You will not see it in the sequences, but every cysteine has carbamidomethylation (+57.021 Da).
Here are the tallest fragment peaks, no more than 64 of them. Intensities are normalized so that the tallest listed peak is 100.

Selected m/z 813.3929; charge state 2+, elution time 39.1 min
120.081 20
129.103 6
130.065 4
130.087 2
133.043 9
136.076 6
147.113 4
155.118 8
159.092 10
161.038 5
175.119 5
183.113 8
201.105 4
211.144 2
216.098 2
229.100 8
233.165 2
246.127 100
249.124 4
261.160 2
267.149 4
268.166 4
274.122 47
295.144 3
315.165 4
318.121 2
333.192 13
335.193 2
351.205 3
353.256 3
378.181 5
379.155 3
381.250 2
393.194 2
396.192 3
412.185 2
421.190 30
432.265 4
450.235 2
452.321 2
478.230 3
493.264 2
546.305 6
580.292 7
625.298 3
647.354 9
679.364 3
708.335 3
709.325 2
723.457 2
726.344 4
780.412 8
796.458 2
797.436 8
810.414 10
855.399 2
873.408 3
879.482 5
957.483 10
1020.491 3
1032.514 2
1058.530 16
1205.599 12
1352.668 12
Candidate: CLFFTFYTNVWK
Match probability: 99%
Modified residues: only the fixed ones; Theoretical neutral mass: 1624.7748 Da; Error: -2.2 ppm; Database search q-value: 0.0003; Protein's organism: Homo sapiens; Measured neutral mass: 1624.771 Da; Specificity: one end was not made by the enzyme; Order not shown by the fragments: C1-L2
Assigned peaks:
246.13: a(2)
274.12: b(2)
421.19: b(3)
120.08: imm(F)
1058.53: y(8)
333.19: y(2)
1205.60: y(9)
1352.67: y(10)
159.09: imm(W)
810.41: y(6)
957.48: y(7)
133.04: a(1)
647.35: y(5)
129.10: y(1)-18
546.31: y(4)
136.08: imm(Y)
378.18: int. FFT-18
267.15: int. FF-28
147.11: y(1)
432.27: y(3)
315.17: int. TNV
249.12: int. FT
396.19: int. FFT
478.23: int. YTNV
295.14: int. FF
130.09: y(1)-17
261.16: int. LF
216.10: int. TN
393.19: a(3)
412.19: int. TFY
233.17: int. LF-28

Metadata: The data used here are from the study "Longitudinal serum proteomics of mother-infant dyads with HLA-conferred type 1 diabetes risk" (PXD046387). This one is from Homo sapiens. Conditions of this sample: material: serum; clinical group: HLA-conferred type 1 diabetes risk; time: time of delivery. The sample was digested using trypsin. The instrument was Q Exactive HF, and the fragmentation method was HCD.